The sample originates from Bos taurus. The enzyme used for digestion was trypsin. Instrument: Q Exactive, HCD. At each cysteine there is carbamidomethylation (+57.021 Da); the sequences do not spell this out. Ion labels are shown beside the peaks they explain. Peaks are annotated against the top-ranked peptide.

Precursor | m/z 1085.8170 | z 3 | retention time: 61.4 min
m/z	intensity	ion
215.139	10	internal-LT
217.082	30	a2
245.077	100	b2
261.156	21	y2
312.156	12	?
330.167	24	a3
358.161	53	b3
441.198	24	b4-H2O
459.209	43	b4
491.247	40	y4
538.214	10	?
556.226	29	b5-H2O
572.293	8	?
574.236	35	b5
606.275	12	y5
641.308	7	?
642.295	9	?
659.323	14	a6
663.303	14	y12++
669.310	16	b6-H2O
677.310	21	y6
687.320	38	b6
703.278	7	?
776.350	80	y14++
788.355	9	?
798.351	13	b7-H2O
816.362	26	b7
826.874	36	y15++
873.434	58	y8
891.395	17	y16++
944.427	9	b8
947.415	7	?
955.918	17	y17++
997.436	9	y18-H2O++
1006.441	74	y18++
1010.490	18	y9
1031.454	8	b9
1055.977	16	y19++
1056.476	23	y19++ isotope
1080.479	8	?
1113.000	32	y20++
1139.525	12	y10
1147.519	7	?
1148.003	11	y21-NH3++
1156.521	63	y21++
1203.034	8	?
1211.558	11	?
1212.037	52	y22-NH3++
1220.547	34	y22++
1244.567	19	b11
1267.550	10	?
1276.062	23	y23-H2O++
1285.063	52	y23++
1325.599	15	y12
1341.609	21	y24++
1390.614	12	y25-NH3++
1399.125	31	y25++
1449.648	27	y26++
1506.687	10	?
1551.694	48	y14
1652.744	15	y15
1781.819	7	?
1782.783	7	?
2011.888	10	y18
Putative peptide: DELTDLEQSNVTEETPEGEEHPVADTENK (0.99)
Mods: none; Chemical formula: C133H207N35O60; Monoisotopic mass: 3254.4222 Da; Cleavages seen: 22 of 28; Source protein: SERPINE1 mRNA binding protein 1 (SERBP1, A1L5B7); Species: Bos taurus; Measured neutral mass: 3254.429 Da